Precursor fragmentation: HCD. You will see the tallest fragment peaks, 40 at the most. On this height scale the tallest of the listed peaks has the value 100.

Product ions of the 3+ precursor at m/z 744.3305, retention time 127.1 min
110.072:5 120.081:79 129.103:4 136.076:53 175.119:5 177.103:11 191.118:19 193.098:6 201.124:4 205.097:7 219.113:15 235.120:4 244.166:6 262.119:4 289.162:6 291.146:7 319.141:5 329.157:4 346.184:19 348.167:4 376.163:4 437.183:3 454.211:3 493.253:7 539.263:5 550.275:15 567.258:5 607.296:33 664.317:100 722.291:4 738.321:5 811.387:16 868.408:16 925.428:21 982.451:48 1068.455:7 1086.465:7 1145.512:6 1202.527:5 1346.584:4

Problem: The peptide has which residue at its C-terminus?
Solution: Arginine (R)

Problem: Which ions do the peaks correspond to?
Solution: 120.08 immonium F; 136.08 immonium Y; 175.12 y1+; 177.10 int(GF-CO); 191.12 a2+; 205.10 int(GF); 219.11 b2+; 262.12 int(GGF); 289.16 y3+; 319.14 int(GGGF); 346.18 y4+; 493.25 y5+; 539.26 a6+; 550.28 y6+; 567.26 b6+; 607.30 y7+; 664.32 y8+; 738.32 b9+; 811.39 y9+; 868.41 y10+; 925.43 y11+; 982.45 y12+; 1068.46 b13-H2O+; 1086.47 b13+; 1145.51 y13+; 1202.53 y14+; 1346.58 y16+

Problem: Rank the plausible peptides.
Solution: AFAGGYGGGFGSGYGGGFGGGFGGGR, probability 0.99

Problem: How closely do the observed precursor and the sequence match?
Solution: m/z calculated: 744.3278. Resulting error: +3.6 ppm.

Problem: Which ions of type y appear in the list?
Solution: y1, y3, y4, y5, y6, y7, y8, y9, y10, y11, y12, y13, y14 and y16.